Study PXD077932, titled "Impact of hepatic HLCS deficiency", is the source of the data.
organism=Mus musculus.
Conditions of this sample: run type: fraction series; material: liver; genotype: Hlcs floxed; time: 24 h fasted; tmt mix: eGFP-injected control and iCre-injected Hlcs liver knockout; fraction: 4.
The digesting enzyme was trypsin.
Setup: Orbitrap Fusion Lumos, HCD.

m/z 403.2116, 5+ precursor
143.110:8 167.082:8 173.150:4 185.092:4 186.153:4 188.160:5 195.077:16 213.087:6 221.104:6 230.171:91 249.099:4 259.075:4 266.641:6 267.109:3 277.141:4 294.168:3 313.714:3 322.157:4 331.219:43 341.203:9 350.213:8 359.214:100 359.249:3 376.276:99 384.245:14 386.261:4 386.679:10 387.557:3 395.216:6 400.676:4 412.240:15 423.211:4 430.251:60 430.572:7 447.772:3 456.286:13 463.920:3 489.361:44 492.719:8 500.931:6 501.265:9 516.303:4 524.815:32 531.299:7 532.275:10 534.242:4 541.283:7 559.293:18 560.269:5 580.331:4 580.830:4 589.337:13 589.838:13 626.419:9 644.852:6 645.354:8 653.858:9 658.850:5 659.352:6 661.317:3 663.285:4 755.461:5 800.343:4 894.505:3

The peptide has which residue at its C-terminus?
Lysine (K).

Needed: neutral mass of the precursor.
2011.022 Da, the result of (m/z minus 1.00728) times 5.

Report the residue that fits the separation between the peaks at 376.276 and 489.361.
Between the peaks lies a gap of 113.085, matching leucine or isoleucine (L/I), for which the residue mass is 113.084.

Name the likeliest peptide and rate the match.
(+229.16)-EAEM(+15.99)EEHREHIK(+229.16), 0.99

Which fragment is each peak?
cleaved tag at 230.171, internal EH-H2O at 249.099, internal EH at 267.109, internal HR at 294.168, y3++ at 313.714, a1 at 331.219, y6+++ at 350.213, b1 at 359.214, y1-NH3 at 359.249, y1 at 376.276, b2-H2O at 412.240, internal EHR at 423.211, b2 at 430.251, y5-NH3++ at 447.772, y5++ at 456.286, y2 at 489.361, y6-NH3++ at 516.303, y6++ at 524.815, a3 at 531.299, b3-H2O at 541.283, b3 at 559.293, internal HREH at 560.269, y7-H2O++ at 580.331, y7-H2O++ 13C at 580.830, y7++ at 589.337, y7++ 13C at 589.838, y3 at 626.419, y8-H2O++ at 644.852, y8-H2O++ 13C at 645.354, y8++ at 653.858, y4 at 755.461

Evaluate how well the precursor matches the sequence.
The deviation from the calculated m/z of 403.2113 is +0.9 ppm.

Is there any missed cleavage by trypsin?
1 skipped, after R8.

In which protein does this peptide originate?
Eukaryotic translation initiation factor 4 gamma 1 (Eif4g1, Q6NZJ6), residues 1012 to 1023.

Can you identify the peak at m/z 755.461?
m/z: 755.461 | Ion: y4 | Description: the last 4 residues (EHIK), charge 1+